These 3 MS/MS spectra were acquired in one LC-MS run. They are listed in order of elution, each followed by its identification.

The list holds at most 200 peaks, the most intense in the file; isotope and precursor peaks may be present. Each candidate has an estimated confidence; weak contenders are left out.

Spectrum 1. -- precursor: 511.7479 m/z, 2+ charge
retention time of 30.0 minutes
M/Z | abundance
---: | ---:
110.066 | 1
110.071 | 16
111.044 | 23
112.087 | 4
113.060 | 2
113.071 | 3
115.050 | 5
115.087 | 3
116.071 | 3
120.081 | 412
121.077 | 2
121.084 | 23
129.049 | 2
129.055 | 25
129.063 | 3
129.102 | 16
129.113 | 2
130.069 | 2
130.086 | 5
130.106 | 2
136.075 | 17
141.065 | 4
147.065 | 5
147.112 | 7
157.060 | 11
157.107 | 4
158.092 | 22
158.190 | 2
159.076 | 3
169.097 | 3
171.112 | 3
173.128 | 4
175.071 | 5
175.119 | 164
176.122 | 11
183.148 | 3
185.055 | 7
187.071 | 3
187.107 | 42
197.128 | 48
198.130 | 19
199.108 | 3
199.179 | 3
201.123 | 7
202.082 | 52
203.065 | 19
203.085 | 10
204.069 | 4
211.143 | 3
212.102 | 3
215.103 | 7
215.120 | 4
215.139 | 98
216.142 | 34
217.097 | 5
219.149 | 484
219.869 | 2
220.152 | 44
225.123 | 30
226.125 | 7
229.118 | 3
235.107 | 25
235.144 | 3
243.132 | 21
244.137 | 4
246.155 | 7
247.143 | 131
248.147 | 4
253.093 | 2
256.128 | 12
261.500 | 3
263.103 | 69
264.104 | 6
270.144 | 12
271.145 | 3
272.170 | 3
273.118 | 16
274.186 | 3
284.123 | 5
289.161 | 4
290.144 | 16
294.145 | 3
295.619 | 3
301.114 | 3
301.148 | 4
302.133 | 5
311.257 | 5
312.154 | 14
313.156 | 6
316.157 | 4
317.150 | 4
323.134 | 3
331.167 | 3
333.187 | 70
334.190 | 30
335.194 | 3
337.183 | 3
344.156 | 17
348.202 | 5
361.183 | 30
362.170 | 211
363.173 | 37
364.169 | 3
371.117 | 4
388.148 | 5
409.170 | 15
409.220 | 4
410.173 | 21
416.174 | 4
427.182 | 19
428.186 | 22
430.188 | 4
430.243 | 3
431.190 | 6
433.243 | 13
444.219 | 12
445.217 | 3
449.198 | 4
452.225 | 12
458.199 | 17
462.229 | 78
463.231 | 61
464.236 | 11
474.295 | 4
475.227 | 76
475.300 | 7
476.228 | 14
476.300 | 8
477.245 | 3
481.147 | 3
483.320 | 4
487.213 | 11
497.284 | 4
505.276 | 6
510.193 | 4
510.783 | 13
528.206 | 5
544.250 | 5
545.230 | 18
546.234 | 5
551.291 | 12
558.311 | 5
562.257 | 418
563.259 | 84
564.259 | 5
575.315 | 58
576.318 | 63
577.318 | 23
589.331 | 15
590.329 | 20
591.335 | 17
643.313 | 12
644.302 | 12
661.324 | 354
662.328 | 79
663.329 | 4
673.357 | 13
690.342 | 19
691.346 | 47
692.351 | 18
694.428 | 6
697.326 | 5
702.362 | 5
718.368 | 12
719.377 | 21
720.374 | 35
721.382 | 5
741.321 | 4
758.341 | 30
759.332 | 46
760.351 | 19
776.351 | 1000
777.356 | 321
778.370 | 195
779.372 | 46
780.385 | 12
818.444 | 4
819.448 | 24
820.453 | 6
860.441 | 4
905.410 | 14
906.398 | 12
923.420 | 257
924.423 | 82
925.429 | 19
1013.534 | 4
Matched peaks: 175.119 y1 | 290.144 y2 | 361.183 y3 | 475.227 y4 | 562.257 y5 | 661.324 y6 | 331.167 y6 2+ | 776.351 y7 | 923.420 y8 | 247.143 b2 | 362.170 b3 | 157.107 y1-H2O | 158.092 y1-NH3 | 273.118 y2-NH3 | 458.199 y4-NH3 | 544.250 y5-H2O | 545.230 y5-NH3 | 643.313 y6-H2O | 758.341 y7-H2O | 759.332 y7-NH3 | 905.410 y8-H2O | 906.398 y8-NH3 | 344.156 b3-H2O | 644.302 b6-H2O | 219.149 a2 | 159.076 internal-AD-CO | 169.097 internal-VS-H2O | 187.071 internal-AD | 187.107 internal-VS | 202.082 internal-SN | 215.103 internal-DV | 235.107 internal-FD-CO | 263.103 internal-FD | 284.123 internal-DVS-H2O | 301.114 internal-NAD | 301.148 internal-VSN | 302.133 internal-DVS | 388.148 internal-SNAD | 416.174 internal-DVSN | 112.087 Imm-R-NH3 | 120.081 Imm-F | 129.113 Imm-R | 121.084 Imm-F 13C | 176.122 y1 13C | 203.085 internal-SN 13C | 220.152 a2 13C | 248.147 b2 13C | 264.104 internal-FD 13C | 363.173 b3 13C | 476.228 y4 13C | 546.234 y5-NH3 13C | 563.259 y5 13C | 564.259 y5 13C2 | 662.328 y6 13C | 663.329 y6 13C2 | 777.356 y7 13C | 924.423 y8 13C | 925.429 y8 13C2
Candidate: VFDVSNADR, probability 99%
Modifications: none
Chemical formula: C43H67N13O16
Theoretical neutral mass: 1021.4829 Da
Error: -1.6 ppm
Explained intensity: 73%
Cleavages seen: 8 of 8

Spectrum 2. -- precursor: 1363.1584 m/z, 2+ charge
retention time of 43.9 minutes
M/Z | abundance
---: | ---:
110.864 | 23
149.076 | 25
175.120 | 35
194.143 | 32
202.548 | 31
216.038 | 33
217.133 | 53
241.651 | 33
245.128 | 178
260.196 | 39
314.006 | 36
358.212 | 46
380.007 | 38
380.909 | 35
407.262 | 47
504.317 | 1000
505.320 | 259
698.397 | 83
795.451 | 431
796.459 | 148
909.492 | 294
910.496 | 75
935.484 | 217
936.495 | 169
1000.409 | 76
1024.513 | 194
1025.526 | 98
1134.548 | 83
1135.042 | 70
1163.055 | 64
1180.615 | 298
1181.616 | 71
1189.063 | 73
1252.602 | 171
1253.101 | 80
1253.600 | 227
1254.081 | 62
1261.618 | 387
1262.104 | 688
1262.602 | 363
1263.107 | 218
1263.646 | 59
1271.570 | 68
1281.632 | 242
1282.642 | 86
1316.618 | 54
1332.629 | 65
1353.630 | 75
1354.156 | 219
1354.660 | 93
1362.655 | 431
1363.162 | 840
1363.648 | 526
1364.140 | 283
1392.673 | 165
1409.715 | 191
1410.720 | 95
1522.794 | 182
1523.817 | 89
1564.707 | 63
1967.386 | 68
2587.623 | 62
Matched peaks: 260.196 y2 | 407.262 y3 | 504.317 y4 | 698.397 y6 | 795.451 y7 | 909.492 y8 | 1024.513 y9 | 1180.615 y11 | 1409.715 y13 | 1522.794 y14 | 1263.646 y12-H2O | 1392.673 y13-NH3 | 1354.156 p-H2O 2+ | 1363.162 p 2+ | 217.133 internal-PF-CO | 245.128 internal-PF | 358.212 internal-PFI | 505.320 y4 13C | 796.459 y7 13C | 910.496 y8 13C | 1181.616 y11 13C | 1354.660 p-H2O 2+ 13C | 1410.720 y13 13C
Candidate: [Carbamyl]-TPTGWTLDQC[Carbamidomethyl]IQTGVDNPGHPFIK, probability 90%
Modifications: carbamylation on the N-terminus and carbamidomethylation on C10
Chemical formula: C120H181N33O38S
Theoretical neutral mass: 2724.2966 Da
Error: +2.1 ppm
Explained intensity: 48%
Cleavages seen: 10 of 23
Species: Homo sapiens

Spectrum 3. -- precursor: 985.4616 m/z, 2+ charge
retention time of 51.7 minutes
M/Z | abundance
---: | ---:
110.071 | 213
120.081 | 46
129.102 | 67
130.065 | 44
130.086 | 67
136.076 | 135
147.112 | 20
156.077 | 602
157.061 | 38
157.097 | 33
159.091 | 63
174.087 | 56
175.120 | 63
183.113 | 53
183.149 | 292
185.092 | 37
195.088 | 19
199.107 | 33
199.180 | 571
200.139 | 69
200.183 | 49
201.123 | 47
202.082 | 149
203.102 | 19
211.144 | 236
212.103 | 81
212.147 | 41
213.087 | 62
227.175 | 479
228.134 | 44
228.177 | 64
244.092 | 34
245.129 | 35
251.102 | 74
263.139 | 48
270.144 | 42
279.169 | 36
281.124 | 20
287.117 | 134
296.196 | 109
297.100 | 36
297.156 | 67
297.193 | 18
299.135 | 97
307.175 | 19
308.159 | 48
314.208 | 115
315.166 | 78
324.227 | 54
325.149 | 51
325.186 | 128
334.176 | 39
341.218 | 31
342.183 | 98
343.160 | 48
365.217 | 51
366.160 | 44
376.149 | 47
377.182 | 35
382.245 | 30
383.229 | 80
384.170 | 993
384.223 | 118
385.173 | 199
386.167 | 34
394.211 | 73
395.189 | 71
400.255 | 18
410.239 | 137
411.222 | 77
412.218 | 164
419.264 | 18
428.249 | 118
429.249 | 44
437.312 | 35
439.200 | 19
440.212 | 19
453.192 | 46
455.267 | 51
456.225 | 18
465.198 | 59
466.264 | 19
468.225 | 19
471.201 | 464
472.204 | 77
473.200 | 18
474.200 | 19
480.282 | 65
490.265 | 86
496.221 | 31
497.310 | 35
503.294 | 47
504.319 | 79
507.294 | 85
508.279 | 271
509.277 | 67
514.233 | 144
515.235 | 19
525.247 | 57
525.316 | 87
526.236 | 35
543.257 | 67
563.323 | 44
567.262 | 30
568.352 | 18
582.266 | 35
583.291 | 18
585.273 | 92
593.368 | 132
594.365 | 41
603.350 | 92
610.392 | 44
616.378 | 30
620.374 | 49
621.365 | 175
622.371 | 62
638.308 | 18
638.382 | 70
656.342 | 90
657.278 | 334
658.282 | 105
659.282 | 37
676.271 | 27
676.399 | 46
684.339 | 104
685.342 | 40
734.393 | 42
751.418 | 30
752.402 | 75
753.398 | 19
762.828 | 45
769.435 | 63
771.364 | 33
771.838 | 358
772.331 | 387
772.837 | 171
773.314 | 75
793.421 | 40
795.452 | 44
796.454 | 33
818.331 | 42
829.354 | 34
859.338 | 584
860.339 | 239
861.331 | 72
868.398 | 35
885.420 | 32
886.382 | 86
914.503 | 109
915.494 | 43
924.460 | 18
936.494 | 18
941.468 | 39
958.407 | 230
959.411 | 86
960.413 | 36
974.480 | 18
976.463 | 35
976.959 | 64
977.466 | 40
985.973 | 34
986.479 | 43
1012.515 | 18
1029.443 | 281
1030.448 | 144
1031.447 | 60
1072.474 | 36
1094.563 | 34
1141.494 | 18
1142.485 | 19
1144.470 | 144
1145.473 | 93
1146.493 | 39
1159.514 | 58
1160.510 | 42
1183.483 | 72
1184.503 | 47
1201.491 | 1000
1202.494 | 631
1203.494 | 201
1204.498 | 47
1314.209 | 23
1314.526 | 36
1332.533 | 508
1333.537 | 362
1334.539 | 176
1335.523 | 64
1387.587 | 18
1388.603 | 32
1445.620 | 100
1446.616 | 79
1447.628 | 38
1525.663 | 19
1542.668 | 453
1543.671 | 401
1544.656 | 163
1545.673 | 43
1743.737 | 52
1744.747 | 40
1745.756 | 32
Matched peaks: 156.077 y1 | 287.117 y2 | 384.170 y3 | 471.201 y4 | 657.278 y5 | 859.338 y7 | 958.407 y8 | 1029.443 y9 | 1144.470 y10 | 1201.491 y11 | 1332.533 y12 | 1445.620 y13 | 1542.668 y14 | 771.838 y14 2+ | 1743.737 y16 | 227.175 b2 | 314.208 b3 | 428.249 b4 | 638.382 b6 | 941.468 b9 | 1012.515 b10 | 366.160 y3-H2O | 453.192 y4-H2O | 1183.483 y11-H2O | 1314.526 y12-H2O | 762.828 y14-H2O 2+ | 296.196 b3-H2O | 410.239 b4-H2O | 411.222 b4-NH3 | 507.294 b5-H2O | 508.279 b5-NH3 | 620.374 b6-H2O | 621.365 b6-NH3 | 751.418 b7-H2O | 752.402 b7-NH3 | 199.180 a2 | 400.255 a4 | 610.392 a6 | 976.463 p-H2O 2+ | 157.097 internal-SP-CO | 174.087 internal-SN-CO | 183.113 internal-LS-H2O | 183.149 internal-PL-CO | 185.092 internal-SP | 201.123 internal-LS | 202.082 internal-SN | 211.144 internal-PL | 212.103 internal-NP | 244.092 internal-GDA | 245.129 internal-LM | 281.124 internal-SNP-H2O | 297.156 internal-LSN-H2O | 299.135 internal-SNP | 315.166 internal-LSN | 325.186 internal-NPL | 342.183 internal-PLM | 343.160 internal-GDAV | 412.218 internal-LSNP | 456.225 internal-NPLM | 514.233 internal-PLMGD | 585.273 internal-PLMGDA | 110.071 Imm-H | 159.091 Imm-W | 200.183 a2 13C | 212.147 internal-PL 13C | 228.177 b2 13C | 385.173 y3 13C | 429.249 b4 13C | 472.204 y4 13C | 515.235 internal-PLMGD 13C | 622.371 b6-NH3 13C | 658.282 y5 13C | 659.282 y5 13C2 | 860.339 y7 13C | 959.411 y8 13C | 960.413 y8 13C2 | 976.959 p-H2O 2+ 13C | 977.466 p-H2O 2+ 13C2 | 1030.448 y9 13C | 1031.447 y9 13C2 | 1145.473 y10 13C | 1202.494 y11 13C | 1203.494 y11 13C2 | 1204.498 y11 13C3 | 1333.537 y12 13C | 1334.539 y12 13C2 | 1446.616 y13 13C | 1447.628 y13 13C2 | 1543.671 y14 13C | 1744.747 y16 13C | 1745.756 y16 13C2
Candidate: LLSNPLMGDAVSDWSPMH, probability 99%
Modifications: none
Chemical formula: C86H132N22O27S2
Theoretical neutral mass: 1968.9074 Da
Error: +0.6 ppm
Explained intensity: 72%
Cleavages seen: 15 of 17
Species: Homo sapiens

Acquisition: Sample: Homo sapiens. These are HCD spectra.